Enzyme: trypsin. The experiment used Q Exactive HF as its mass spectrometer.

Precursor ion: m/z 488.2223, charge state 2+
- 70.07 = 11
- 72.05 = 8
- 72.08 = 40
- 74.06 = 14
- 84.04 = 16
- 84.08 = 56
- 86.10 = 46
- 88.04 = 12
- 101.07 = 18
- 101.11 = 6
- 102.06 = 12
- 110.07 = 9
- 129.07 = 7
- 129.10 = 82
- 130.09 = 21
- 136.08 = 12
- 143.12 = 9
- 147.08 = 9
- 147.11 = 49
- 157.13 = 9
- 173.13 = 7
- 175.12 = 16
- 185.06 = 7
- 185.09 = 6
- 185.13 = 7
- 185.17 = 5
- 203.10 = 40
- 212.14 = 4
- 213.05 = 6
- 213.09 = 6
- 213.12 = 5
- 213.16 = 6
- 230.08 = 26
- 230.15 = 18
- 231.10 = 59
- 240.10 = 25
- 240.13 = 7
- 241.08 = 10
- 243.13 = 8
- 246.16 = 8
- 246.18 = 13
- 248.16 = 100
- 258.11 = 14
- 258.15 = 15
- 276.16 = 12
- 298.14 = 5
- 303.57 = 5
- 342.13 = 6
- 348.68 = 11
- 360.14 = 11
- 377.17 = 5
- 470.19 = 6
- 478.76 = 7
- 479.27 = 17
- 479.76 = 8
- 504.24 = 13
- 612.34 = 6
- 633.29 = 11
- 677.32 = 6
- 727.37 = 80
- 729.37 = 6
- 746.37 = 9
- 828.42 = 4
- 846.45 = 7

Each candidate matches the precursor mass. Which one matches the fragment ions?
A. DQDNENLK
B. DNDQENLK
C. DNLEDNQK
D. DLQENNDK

C; DNLEDNQK. Matches among the b and y ions: 1 for A, 3 for B, 5 for C and 1 for D.

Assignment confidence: 99%
Fragment annotation: y1 at 147.11; y4 at 504.24; y5 at 633.29; y6 at 746.37; b2 at 230.08; y1-H2O at 129.10; y1-NH3 at 130.09; y2-NH3 at 258.15; b2-NH3 at 213.05; a1 at 88.04; Imm-E-H2O at 84.04; Imm-K-NH3 at 84.08; Imm-L/I at 86.10; Imm-Q at 101.07; Imm-K at 101.11; Imm-E at 102.06